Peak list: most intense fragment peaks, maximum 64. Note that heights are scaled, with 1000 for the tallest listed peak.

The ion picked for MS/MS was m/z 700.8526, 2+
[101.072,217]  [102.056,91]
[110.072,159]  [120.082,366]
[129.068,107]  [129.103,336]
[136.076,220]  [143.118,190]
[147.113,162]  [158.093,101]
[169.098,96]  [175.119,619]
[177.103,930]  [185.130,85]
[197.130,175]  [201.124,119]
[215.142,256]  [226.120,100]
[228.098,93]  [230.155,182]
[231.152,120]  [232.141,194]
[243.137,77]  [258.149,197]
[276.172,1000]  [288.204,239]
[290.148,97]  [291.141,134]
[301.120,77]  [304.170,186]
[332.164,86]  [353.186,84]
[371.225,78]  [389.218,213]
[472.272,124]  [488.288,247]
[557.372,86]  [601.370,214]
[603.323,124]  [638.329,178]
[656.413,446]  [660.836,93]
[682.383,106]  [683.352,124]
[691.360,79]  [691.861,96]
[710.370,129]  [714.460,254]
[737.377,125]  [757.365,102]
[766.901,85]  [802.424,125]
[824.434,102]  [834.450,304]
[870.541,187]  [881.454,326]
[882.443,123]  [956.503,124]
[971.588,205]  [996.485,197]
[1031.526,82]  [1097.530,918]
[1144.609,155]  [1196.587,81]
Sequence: [Carbamidomethyl]-FVTDGSVTASGFR
Probability: 0.80
Measured neutral mass: 1399.691 Da
Annotation: Imm-F at 120.082, y1-NH3 at 158.093, y1 at 175.119, a1 at 177.103, a2 at 276.172, b2 at 304.170, y6 at 638.329, y8 at 824.434, y9 at 881.454, y10 at 996.485, y11 at 1097.530, y12 at 1196.587

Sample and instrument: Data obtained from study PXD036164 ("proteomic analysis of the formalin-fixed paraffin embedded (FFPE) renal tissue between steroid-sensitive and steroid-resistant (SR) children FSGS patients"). Sample: Homo sapiens. Sample details: material: kidney biopsy, formalin-fixed paraffin-embedded; clinical group: focal segmental glomerulosclerosis (children). Proteolysis was carried out with trypsin. MS/MS on Q Exactive HF, fragmentation by HCD.